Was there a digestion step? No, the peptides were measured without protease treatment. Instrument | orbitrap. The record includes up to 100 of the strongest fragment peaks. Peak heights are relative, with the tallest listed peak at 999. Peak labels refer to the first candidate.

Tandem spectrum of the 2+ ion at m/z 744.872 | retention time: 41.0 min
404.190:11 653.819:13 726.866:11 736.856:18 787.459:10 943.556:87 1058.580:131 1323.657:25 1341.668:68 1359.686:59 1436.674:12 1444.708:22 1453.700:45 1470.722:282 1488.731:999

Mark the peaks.
ion	m/z
y3	404.190
y6	787.459
y7	943.556
y8	1058.580
y10	1359.686
b10	1323.657
y10-H2O	1341.668
b10-NH3^2	653.819
prec	1488.731

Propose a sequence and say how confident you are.
EWDDRKVRHTF
Estimated confidence: 0.99

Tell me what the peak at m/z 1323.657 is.
m/z 1323.657 corresponds to b10, i.e. the first 10 residues (EWDDRKVRHT), charge 1+.

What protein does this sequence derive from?
Protein lifeguard 3 (TMBIM1, Q969X1), residues 88 to 98.

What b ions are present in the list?
b10.